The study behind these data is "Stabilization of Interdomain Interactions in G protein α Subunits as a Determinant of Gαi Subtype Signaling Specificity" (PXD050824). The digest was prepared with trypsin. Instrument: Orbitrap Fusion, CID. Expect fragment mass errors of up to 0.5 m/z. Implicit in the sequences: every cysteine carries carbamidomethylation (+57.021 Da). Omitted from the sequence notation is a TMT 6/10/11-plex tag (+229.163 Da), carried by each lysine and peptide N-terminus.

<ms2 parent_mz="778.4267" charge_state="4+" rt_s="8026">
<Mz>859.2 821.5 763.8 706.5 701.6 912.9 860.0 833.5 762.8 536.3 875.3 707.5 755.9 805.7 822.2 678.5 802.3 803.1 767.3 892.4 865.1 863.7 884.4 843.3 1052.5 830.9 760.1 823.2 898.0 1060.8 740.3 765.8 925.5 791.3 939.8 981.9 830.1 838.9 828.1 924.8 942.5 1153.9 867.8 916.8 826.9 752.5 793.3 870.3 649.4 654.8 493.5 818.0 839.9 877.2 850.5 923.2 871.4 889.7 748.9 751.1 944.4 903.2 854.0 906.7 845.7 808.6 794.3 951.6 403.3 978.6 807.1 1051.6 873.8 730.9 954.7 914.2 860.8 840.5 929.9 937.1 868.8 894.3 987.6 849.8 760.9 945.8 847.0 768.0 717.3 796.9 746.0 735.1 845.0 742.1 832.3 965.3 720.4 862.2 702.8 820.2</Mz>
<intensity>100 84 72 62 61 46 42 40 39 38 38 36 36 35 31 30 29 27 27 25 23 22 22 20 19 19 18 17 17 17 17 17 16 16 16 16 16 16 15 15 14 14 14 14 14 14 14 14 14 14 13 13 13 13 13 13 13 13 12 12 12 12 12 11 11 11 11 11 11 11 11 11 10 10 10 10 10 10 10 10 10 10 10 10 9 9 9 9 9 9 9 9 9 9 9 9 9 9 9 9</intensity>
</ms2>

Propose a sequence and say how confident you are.
1. ITHSDVAPTHILYAVNASWVGLCK (98%)

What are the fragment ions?
| m/z | ion |
|---|---|
| 536.3 | y2 |
| 649.4 | y3 |
| 706.5 | y4 |
| 805.7 | y5 |
| 701.6 | b11++ |
| 875.3 | b14++ |
| 924.8 | b15++ |
| 678.5 | b17+++ |
| 1060.8 | b18++ |
| 1153.9 | b19++ |
| 821.5 | b21+++ |
| 912.9 | b23+++ |
| 707.5 | y4 isotope |

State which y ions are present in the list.
y2, y3, y4 and y5.

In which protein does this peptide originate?
Polynucleotide 5'-hydroxyl-kinase NOL9 (NOL9, Q5SY16), residues 559 to 582.